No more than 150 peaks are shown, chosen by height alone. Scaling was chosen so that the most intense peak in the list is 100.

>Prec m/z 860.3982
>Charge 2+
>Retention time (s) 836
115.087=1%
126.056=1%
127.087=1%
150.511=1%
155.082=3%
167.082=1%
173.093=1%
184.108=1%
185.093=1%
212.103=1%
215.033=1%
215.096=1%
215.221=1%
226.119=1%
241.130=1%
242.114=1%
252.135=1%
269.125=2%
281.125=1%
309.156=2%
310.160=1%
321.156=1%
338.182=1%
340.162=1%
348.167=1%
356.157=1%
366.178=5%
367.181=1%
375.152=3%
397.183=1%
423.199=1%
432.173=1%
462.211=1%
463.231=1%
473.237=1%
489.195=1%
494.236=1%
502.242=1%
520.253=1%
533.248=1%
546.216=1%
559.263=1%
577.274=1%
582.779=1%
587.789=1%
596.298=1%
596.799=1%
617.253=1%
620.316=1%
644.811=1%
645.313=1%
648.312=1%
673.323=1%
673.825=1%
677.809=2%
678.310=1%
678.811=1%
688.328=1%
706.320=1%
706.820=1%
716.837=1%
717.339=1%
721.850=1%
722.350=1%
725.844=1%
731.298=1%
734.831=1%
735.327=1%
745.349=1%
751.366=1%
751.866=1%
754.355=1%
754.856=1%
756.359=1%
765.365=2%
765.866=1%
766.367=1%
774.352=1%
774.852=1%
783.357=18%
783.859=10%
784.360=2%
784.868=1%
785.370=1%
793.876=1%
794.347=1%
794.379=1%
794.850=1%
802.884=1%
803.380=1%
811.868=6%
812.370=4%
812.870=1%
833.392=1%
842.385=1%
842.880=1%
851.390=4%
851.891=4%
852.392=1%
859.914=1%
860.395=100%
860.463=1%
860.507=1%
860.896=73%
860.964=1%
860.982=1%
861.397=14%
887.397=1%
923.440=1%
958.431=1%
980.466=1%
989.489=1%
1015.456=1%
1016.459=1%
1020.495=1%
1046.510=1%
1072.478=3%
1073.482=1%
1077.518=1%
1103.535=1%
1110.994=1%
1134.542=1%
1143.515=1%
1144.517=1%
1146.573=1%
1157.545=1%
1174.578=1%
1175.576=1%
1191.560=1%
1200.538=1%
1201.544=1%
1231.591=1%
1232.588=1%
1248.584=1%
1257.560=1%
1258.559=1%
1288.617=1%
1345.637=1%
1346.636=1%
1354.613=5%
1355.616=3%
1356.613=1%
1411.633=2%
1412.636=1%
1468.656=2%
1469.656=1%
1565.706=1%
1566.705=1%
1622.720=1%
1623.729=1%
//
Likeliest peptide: PGPGGPGGAGGARGGAGGGPSGD
Match probability: 99%
PTMs: none | Monoisotopic mass: 1718.7721 Da | Explained intensity: 95% | Cleavages seen: 22 of 22 | Organism: Mus musculus | Neutral mass: 1718.782 Da | Order taken from the database: none
Peak identities:
| m/z | ion |
|---|---|
| 127.087 | a2 |
| 155.082 | b2 |
| 167.082 | internal-PS-H2O |
| 185.093 | internal-PS |
| 212.103 | internal-GPG |
| 242.114 | internal-GPS |
| 252.135 | b3 |
| 269.125 | internal-GPGG |
| 309.156 | b4 |
| 310.160 | b4+i |
| 338.182 | a5 |
| 340.162 | internal-PGGAG |
| 348.167 | b5-H2O |
| 366.178 | b5 |
| 367.181 | b5+i |
| 375.152 | y4 |
| 397.183 | internal-PGGAGG |
| 423.199 | internal-PGGPGG |
| 432.173 | y5 |
| 463.231 | b6 |
| 489.195 | y6 |
| 502.242 | b7-H2O |
| 520.253 | b7 |
| 546.216 | y7 |
| 559.263 | b8-H2O |
| 577.274 | b8 |
| 587.789 | b16^2 |
| 617.253 | y8 |
| 620.316 | a9 |
| 644.811 | b18^2 |
| 645.313 | b18^2+i |
| 648.312 | b9 |
| 673.323 | b19^2 |
| 673.825 | b19^2+i |
| 677.809 | y18^2 |
| 678.310 | y18^2+i |
| 678.811 | y18^2+2i |
| 706.320 | y19^2 |
| 706.820 | y19^2+i |
| 721.850 | b20^2 |
| 722.350 | b20^2+i |
| 731.298 | y10 |
| 734.831 | y20^2 |
| 756.359 | b21-H2O^2 |
| 765.365 | b21^2 |
| 765.866 | b21^2+i |
| 766.367 | b21^2+2i |
| 774.352 | y21-H2O^2 |
| 774.852 | y21-H2O^2+i |
| 783.357 | y21^2 |
| 783.859 | y21^2+i |
| 784.360 | y21^2+2i |
| 784.868 | y21^2+3i |
| 793.876 | b22^2 |
| 794.379 | b22^2+i |
| 811.868 | y22^2 |
| 812.370 | y22^2+i |
| 812.870 | y22^2+2i |
| 833.392 | b12 |
| 851.390 | p-H2O^2 |
| 851.891 | p-H2O^2+i |
| 852.392 | p-H2O^2+2i |
| 860.395 | p^2 |
| 860.896 | p^2+i |
| 861.397 | p^2+2i |
| 887.397 | y11 |
| 958.431 | y12 |
| 989.489 | b13 |
| 1015.456 | y13 |
| 1016.459 | y13+i |
| 1046.510 | b14 |
| 1072.478 | y14 |
| 1073.482 | y14+i |
| 1103.535 | b15 |
| 1143.515 | y15 |
| 1144.517 | y15+i |
| 1146.573 | a16 |
| 1157.545 | b16-NH3 |
| 1174.578 | b16 |
| 1175.576 | b16+i |
| 1200.538 | y16 |
| 1201.544 | y16+i |
| 1231.591 | b17 |
| 1232.588 | b17+i |
| 1257.560 | y17 |
| 1258.559 | y17+i |
| 1288.617 | b18 |
| 1345.637 | b19 |
| 1346.636 | b19+i |
| 1354.613 | y18 |
| 1355.616 | y18+i |
| 1356.613 | y18+2i |
| 1411.633 | y19 |
| 1412.636 | y19+i |
| 1468.656 | y20 |
| 1469.656 | y20+i |
| 1565.706 | y21 |
| 1566.705 | y21+i |
| 1622.720 | y22 |
| 1623.729 | y22+i |

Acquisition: The sample material stems from Mus musculus. Sample details: material: brain; strain: C57BL/KS; genotype: Lepr db/+; health: lean control; time: age 15 weeks. Digestion enzyme: none used. MS2 fragmentation method: HCD.